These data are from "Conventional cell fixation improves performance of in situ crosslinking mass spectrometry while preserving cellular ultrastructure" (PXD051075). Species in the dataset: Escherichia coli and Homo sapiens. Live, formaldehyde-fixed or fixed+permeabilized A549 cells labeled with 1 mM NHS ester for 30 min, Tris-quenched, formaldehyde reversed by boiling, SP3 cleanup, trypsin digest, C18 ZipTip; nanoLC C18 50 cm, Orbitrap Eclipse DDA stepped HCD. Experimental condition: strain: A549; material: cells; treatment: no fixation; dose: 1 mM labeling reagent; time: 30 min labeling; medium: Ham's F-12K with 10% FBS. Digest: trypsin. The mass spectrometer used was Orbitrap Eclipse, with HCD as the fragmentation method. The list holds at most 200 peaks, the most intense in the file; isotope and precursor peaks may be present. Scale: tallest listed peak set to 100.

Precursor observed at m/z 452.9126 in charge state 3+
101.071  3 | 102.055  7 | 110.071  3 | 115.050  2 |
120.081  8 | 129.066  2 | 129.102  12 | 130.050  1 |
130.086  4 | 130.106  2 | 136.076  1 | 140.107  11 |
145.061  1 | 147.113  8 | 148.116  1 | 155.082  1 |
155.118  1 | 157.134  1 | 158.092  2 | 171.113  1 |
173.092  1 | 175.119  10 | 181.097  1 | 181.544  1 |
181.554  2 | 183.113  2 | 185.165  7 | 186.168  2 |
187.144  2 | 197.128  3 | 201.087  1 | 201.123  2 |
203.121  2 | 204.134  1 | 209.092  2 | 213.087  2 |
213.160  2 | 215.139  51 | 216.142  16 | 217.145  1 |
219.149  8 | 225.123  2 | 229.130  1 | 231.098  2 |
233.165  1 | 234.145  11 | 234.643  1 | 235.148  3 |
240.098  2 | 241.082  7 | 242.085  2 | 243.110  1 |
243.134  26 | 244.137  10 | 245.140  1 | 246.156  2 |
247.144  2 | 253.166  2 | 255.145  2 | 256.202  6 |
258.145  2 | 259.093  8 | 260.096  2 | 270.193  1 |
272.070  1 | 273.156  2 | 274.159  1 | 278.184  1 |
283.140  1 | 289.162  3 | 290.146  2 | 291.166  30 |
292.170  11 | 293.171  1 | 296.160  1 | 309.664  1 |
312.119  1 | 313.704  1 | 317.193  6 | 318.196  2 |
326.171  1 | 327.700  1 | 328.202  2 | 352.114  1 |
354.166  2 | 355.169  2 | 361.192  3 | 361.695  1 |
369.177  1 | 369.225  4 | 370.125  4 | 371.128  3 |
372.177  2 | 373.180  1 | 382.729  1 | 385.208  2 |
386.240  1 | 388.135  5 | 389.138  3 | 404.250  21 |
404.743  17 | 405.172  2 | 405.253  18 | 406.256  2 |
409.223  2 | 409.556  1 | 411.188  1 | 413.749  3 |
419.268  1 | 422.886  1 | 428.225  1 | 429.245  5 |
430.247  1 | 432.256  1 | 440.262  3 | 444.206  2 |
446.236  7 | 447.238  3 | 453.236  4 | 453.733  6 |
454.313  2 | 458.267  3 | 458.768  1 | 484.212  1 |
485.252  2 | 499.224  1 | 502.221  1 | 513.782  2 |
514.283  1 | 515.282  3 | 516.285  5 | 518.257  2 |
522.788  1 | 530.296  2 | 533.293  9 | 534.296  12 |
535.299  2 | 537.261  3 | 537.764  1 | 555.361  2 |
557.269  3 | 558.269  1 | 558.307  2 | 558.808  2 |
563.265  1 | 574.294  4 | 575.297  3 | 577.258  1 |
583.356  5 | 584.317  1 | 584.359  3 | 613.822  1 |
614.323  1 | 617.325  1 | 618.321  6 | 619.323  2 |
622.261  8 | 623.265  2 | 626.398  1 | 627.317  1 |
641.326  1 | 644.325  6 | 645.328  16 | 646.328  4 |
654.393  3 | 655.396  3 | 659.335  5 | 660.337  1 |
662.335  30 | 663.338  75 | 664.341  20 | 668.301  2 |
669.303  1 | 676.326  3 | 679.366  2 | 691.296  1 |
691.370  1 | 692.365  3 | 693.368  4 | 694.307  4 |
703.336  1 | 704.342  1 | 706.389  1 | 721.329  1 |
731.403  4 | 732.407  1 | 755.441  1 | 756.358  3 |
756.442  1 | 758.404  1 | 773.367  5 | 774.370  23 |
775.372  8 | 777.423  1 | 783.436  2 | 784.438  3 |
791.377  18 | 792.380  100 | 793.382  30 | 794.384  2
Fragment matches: y7 = 774.370; y1 = 175.119; y7 13C = 775.372; b3-NH3 2+ = 219.149; imm E = 102.055; y4 = 446.236; y3 = 317.193; b4 = 583.356; y5 = 574.294; b5 = 654.393; b4 13C = 584.359; y7-H2O = 756.358; y5-NH3 = 557.269; y4 13C = 447.238; imm Q = 101.071; y5 13C = 575.297; b6 = 783.436; y1-NH3 = 158.092; a4 = 555.361; y2 = 246.156; y3 13C = 318.196; b2-NH3 = 253.166; a5 = 626.398; y5-NH3 13C = 558.269; y4-H2O = 428.225; b2 = 270.193; y2-NH3 = 229.130; a6 = 755.441; b5 2+ = 327.700; y6 = 703.336
Candidate: LRK[Propionyl]EAEQEAAR 40%
Precursor neutral mass: 1355.716 Da